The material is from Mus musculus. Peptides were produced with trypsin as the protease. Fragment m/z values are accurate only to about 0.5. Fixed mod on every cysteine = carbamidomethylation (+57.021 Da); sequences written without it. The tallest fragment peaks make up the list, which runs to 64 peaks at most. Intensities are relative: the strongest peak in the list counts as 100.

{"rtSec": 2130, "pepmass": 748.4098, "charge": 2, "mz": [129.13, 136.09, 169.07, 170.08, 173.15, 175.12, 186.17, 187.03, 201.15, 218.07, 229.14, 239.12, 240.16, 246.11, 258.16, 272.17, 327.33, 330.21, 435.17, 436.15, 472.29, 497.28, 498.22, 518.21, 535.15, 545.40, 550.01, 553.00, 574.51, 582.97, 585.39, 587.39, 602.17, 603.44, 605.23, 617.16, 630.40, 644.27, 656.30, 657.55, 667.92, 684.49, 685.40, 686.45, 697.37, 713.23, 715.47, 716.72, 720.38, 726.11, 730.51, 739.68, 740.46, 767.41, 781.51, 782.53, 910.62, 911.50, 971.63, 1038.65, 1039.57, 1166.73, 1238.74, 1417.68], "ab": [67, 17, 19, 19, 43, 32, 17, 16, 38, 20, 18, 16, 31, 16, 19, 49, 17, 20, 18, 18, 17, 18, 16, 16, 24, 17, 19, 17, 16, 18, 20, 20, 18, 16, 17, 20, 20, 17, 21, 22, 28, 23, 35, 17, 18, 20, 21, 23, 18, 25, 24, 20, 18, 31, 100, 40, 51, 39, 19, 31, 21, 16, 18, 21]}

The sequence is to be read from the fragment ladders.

In neutral form, the 2+ precursor at m/z 748.4098 has a mass of 1494.805 Da.

y-ion ladder, read starting at the C-terminus, from H2O plus a proton (19.018):
y1 175.12: +156.10 = R
y2 272.17: +97.05 = P
y4 472.29: +200.12 = a gap consistent with A + E, or L/I + S, or T + V
y5 585.39: +113.10 = L/I
y6 684.49: +99.10 = V
y7 781.51: +97.02 = P
y8 910.62: +129.11 = E
y9 1038.65: +128.03 = K/Q
y10 1166.73: +128.08 = K/Q
Final y -> MH+: 329.08 = a gap of unknown composition

b ladder as read from the N-terminus, with a proton (1.007) as the base:
b2 201.15: +200.14 = a gap consistent with A + E, or L/I + S, or T + V
b3 330.21: +129.06 = E
b(n) 715.47: +385.26 = a gap of unknown composition

Result: <gap 200.14>E(K/Q)(K/Q)EPVL<gap 200.12>PR, incomplete where a mass is shown. Leu and Ile weigh the same, so both are written L.

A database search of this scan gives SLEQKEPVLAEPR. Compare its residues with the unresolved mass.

SL accounts for the 200.14 gap (calc. 200.116).
AE accounts for the 200.12 gap (calc. 200.080).
Its calculated mass is 1494.804 Da, and the precursor gives 1494.805.

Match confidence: 0.99
Fragment matches:
175.12	y1
272.17	y2
472.29	y4
585.39	y5
684.49	y6
781.51	y7
910.62	y8
1038.65	y9
1166.73	y10
201.15	b2
330.21	b3
715.47	b6
697.37	b6-H2O
173.15	a2
739.68	prec-H2O^2+
782.53	y7 13C
1039.57	y9 13C